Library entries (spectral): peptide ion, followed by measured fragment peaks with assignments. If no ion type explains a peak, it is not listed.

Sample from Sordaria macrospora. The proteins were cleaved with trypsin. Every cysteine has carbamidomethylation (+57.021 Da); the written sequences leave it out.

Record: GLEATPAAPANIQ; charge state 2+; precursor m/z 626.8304
130.050 411 y1-17
147.077 999 y1
171.113 497 b2
260.161 255 y2
300.156 237 b3
371.194 154 b4
444.245 150 a5
454.229 139 b5-18
472.238 148 b5
525.268 157 y5-17
542.294 913 y5
613.334 164 y6
693.358 206 b8-18
711.371 203 b8
781.424 423 y8
Certainty: 0.99

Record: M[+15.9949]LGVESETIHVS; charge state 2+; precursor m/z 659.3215
110.071 301 imm(H)
197.129 95 b2-64
233.131 999 a2
254.151 39 b3-64
261.127 653 b2
318.148 257 b3
342.177 334 y3
556.312 54 y5
667.337 93 y6-18
772.383 172 y7
901.421 211 y8
1000.490 82 y9
1039.500 41 y10-18
1057.520 280 y10
Certainty: 0.99

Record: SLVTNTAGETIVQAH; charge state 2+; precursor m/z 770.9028
110.071 65 imm(H)
156.077 299 y1
173.129 534 a2
187.144 58 int TI-28
201.123 999 b2
215.138 42 int TI
216.098 174 int TN
227.114 200 y2
299.135 71 int TNT-18
300.191 241 b3
317.145 92 int TNT
337.160 93 y3-18
338.145 134 y3-17
355.171 235 y3
383.233 76 b4-18
454.240 357 y4
504.760 54 y10-18(2+)
567.325 104 y5
598.321 51 b6-18
616.331 51 b6
668.374 219 y6
797.416 108 y7
836.431 54 y8-18
854.436 666 y8
855.425 57 b9-18
925.474 435 y9
1008.512 49 y10-18
1026.522 313 y10
1122.545 99 y11-18
1140.557 260 y11
1223.613 201 y12-18
1224.589 121 y12-17
1241.611 335 y12
1322.669 72 y13-18
1340.686 53 y13
Certainty: 0.99

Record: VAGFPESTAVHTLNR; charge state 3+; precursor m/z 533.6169
110.069 53 imm(H)
120.081 453 imm(F)
143.118 431 a2
171.113 508 b2
175.119 269 y1
228.134 487 b3
314.134 139 int PES
402.245 68 y3
486.217 91 int PESTA
503.296 228 y4
564.296 116 y10(2+)
585.288 78 int PESTAV
612.821 770 y11(2+)
640.354 703 y5
739.421 360 y6
750.382 59 y14(2+)
810.459 304 y7
911.507 247 y8
980.519 69 y9-18
998.540 999 y9
1109.565 120 y10-18
1127.579 295 y10
1206.623 213 y11-18
1224.634 232 y11
Certainty: 0.99

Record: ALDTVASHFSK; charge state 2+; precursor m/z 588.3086
84.081 82 imm(K-17)
86.097 599 imm(L/I)
110.071 140 imm(H)
129.102 142 y1-18
130.086 37 y1-17
147.113 65 y1
157.134 999 a2
159.076 82 int AS
173.128 69 int TV-28
185.128 458 b2
189.087 109 int DT-28
201.123 41 int TV
217.082 115 int DT
229.118 110 int LD
234.144 102 y2
285.133 56 int HF
296.134 65 int ASH
300.155 206 b3
372.164 42 int SHF
381.212 138 y3
383.193 120 b4-18
401.200 113 b4
443.202 107 int ASHF
496.245 86 y9(2+)
518.272 137 y4
605.309 215 y5
658.333 49 b7
676.342 745 y6
775.407 337 y7
876.457 250 y8
991.484 604 y9
Certainty: 0.99